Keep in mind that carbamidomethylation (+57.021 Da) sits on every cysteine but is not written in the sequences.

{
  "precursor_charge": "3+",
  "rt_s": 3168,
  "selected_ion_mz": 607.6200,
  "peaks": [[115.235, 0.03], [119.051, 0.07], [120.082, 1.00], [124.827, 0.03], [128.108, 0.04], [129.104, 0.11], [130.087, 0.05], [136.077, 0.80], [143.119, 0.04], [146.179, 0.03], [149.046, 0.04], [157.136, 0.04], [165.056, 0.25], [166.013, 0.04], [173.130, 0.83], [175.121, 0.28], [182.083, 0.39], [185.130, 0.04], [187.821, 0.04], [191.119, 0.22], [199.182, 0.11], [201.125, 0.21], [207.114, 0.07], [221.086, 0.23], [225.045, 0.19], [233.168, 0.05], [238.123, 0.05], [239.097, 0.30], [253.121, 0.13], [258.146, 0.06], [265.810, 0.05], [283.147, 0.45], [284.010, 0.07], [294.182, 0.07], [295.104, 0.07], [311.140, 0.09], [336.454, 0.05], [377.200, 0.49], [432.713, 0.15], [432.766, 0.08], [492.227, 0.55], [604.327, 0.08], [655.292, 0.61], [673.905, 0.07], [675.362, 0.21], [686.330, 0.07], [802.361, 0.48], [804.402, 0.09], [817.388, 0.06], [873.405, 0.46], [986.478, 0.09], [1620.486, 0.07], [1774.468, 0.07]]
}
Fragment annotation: y1 175.121; y3 377.200; y4 492.227; y5 655.292; y6 802.361; y7 873.405; y8 986.478; b2 201.125; b3 258.146; a2 173.130; IA-CO internal 157.136; IA internal 185.130; FY-CO internal 283.147; FY internal 311.140; imm. F 120.082; imm. Y 136.077
Leading candidate: TVGMLSN(deam)MIAFYDMAR (prob. 98%)
Formula: C79H125N19O24S3 | Calculated mass: 1819.8307 Da | Matched intensity: 63% | Cleavages seen: 9 of 15 | Protein match: V-type proton ATPase catalytic subunit A (ATP6V1A, P38606) | Precursor neutral mass: 1819.838 Da

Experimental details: organism=Homo sapiens. The protease used was trypsin. MS/MS fragmentation: HCD.